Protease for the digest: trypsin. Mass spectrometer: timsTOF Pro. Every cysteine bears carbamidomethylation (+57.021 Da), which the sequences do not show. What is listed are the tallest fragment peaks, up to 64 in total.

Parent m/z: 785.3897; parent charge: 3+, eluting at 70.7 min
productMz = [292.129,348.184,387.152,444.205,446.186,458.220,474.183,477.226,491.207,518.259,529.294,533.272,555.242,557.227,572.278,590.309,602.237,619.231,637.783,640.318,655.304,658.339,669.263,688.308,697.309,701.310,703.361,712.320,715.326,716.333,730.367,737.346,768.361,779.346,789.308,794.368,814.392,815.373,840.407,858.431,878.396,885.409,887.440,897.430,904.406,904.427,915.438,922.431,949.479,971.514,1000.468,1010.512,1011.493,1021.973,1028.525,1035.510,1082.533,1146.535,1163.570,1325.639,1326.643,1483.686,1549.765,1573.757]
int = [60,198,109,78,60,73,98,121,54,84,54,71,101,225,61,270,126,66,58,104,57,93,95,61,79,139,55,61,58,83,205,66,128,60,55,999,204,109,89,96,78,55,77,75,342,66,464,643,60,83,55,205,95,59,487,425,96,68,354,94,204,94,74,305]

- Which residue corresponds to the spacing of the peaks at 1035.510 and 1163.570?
  They sit 128.060 apart, and that matches glutamine (Q) (residue mass 128.059).

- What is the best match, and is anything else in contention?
  1. TIVSQEEQIYQLQGM(+15.99)LESNK - 99%

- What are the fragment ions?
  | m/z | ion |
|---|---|
| 794.368 | y7 |
| 922.431 | y8 |
| 1028.525 | b9 |
| 915.438 | b8 |
| 1035.510 | y9 |
| 1163.570 | y10 |
| 590.309 | y5 |
| 1010.512 | b9-H2O |
| 730.367 | y7-CH4SO |
| 1326.643 | y11 |
| 348.184 | y3 |
| 477.226 | y4 |
| 387.152 | int(QEE) |
| 640.318 | b6-H2O |
| 474.183 | int(SQEE) |
| 858.431 | y8-CH4SO |
| 1011.493 | b9-NH3 |
| 658.339 | b6 |
| 840.407 | y14-NH3²⁺ |
| 518.259 | y9²⁺ |
| 971.514 | y9-CH4SO |
| 444.205 | int(VSQE) |
| 887.440 | a8 |
| 897.430 | b8-H2O |
| 1549.765 | y13-H2O |
| 533.272 | int(QIYQ) |
| 1146.535 | y10-NH3 |
| 737.346 | y6 |
| 904.427 | y8-H2O |
| 292.129 | int(YQ) |
| 655.304 | y11-NH3²⁺ |
| 529.294 | b5 |

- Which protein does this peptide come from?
  Fibrinogen gamma chain (LOC110534419, A0A060XUK2, Oncorhynchus mykiss), residues 118 to 137.

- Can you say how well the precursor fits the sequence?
  The error is +0.1 ppm relative to the theoretical m/z of 785.3897.

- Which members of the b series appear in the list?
  b5, b6, b8 and b9.